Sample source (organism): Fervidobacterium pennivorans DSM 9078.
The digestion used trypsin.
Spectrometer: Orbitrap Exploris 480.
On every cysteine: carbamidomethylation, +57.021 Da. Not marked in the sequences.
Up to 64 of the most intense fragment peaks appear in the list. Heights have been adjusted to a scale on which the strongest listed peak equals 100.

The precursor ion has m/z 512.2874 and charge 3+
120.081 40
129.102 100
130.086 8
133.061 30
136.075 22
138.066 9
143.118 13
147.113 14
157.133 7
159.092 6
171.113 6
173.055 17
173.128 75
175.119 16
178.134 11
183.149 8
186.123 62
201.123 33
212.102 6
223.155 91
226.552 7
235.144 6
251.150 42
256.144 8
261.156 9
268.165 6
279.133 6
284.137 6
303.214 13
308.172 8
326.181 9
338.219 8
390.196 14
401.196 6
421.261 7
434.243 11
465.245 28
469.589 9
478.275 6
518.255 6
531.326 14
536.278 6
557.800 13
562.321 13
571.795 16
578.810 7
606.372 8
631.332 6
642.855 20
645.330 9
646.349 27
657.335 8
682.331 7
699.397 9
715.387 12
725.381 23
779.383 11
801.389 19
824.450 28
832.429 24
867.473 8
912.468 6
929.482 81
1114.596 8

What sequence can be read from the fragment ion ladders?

A neutral mass of 1533.840 Da follows from the precursor at m/z 512.2874 with charge 3+.

y ladder as read from the C-terminus, with water plus a proton (19.018) as the base:
y1 147.113: +128.095 = K
y2 303.214: +156.101 = R
y4 531.326: +228.112 = a gap that could be D + L/I, or E + V, or M + P
y5 646.349: +115.023 = D
y6 832.429: +186.080 = W
y7 929.482: +97.053 = P
y9 1114.596: +185.114 = a gap that could be G + K
Step from the last y ion to MH+: 420.25 = a stretch that the mass alone does not identify

b series (read from the N-terminus; start 1.007, a proton):
b2 251.150: +250.143 = a gap that could be H + L/I
b3 308.172: +57.022 = G
b5 478.275: +170.103 = a gap that could be A + V, or G + L/I
b6 606.372: +128.097 = K

Given the precursor mass, the b ion at 308.172 and the y ion at 1114.596 break bonds that are 113.09 apart: L/I
Given the precursor mass, the b ion at 478.275 and the y ion at 1114.596 break bonds that are 57.02 apart: G

Together the steps give <gap 250.143>GLGKPWD<gap 228.112>RK, with each open stretch written as its mass. Leu and Ile weigh the same, so both are written L.

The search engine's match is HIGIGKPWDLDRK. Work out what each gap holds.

- HI: calculated 250.143, observed 250.143
- LD: calculated 228.111, observed 228.112
Calculated mass 1533.842 Da; observed 1533.840 Da.

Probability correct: 0.99
Annotated peaks: y1-H2O (129.102); y1-NH3 (130.086); y1 (147.113); immonium W (159.092); a2 (223.155); b2 (251.150); y2 (303.214); b3 (308.172); y7++ (465.245); b5 (478.275); y4 (531.326); y9++ (557.800); b6 (606.372); y11++ (642.855); y5 (646.349); y12++ (699.397); y6 (832.429); y7 (929.482); y9 (1114.596)